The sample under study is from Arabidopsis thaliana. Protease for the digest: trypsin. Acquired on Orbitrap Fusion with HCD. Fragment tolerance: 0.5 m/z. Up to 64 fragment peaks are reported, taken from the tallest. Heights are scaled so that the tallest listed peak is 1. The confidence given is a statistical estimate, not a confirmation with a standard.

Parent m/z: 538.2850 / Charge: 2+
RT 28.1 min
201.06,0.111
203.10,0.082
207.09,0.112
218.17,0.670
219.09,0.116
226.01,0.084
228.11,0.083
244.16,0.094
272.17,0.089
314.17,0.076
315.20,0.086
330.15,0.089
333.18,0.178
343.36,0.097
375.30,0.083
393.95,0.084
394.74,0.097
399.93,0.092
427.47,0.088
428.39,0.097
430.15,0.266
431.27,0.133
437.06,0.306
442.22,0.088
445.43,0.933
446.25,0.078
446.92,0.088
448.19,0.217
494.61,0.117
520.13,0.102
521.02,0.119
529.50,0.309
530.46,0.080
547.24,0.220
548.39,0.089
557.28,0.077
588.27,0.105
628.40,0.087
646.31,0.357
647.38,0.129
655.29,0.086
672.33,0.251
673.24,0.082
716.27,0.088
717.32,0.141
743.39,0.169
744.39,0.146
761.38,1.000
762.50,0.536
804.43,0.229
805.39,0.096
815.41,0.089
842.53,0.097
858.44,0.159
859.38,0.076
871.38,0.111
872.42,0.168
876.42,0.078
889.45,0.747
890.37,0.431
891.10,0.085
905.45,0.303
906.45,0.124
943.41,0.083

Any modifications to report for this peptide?
No modification to report.

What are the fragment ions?
218.17 is y2; 315.20 is b3; 333.18 is y3; 430.15 is b4 or y4-H2O; 445.43 is y8++; 448.19 is y4; 529.50 is precursor-H2O++; 547.24 is y5; 548.39 is y5 isotope; 628.40 is b6; 646.31 is y6; 647.38 is y6 isotope; 743.39 is b7; 761.38 is y7; 762.50 is y7 isotope; 858.44 is b8; 859.38 is b8 isotope; 872.42 is y8-NH3; 889.45 is y8; 890.37 is y8 isotope

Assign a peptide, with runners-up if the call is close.
  SVKDVVDDAK, probability 99%

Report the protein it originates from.
Protein CROWDED NUCLEI 1 (CRWN1, F4HRT5), residues 908 to 917; number of other genes with the same peptide: 2.

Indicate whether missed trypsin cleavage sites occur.
1, C-terminal to K3.

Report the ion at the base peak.
The ion observed at m/z 761.38 is y7. It represents the last 7 residues (DVVDDAK), charge 1+.

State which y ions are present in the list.
y2, y3, y4, y5, y6, y7 and y8.